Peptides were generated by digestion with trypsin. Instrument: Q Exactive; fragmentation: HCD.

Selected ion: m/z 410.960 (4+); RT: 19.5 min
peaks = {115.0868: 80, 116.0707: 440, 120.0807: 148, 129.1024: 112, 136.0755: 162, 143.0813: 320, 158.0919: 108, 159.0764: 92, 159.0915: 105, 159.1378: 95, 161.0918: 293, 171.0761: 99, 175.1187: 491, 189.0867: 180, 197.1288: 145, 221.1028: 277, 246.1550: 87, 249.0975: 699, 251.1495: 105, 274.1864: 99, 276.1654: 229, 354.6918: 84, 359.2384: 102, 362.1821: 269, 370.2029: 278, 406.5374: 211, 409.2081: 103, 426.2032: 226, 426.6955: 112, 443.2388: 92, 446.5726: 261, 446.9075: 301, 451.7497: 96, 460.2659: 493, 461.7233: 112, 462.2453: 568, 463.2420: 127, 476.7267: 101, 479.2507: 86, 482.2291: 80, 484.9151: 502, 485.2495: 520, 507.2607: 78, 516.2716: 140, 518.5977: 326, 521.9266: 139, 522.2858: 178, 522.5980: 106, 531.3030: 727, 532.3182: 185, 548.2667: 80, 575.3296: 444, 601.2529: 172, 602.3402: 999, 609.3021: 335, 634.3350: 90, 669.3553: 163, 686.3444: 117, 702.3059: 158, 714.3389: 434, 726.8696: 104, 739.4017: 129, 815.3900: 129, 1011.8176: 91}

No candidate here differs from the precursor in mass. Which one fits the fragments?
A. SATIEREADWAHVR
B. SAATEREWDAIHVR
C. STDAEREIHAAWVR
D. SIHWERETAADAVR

Option C. Matched b and y ions by option: 4 for A, 4 for B, 13 for C and 3 for D.

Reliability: 0.99
Ion assignments:
- y5, 602.3402
- y4, 531.3030
- y12^3+ isotope, 485.2495
- y12^3+, 484.9151
- y3, 460.2659
- y1, 175.1187
- y13^3+, 518.5977
- y11^3+ isotope, 446.9075
- a2, 161.0918
- y6^2+, 370.2029
- y11^3+, 446.5726
- b2, 189.0867
- y11^2+, 669.3553
- y6, 739.4017
- y1-NH3, 158.0919
- immonium W, 159.0915
- y12^2+, 726.8696
- y2, 274.1864
- b2-H2O, 171.0761
- y3-NH3, 443.2388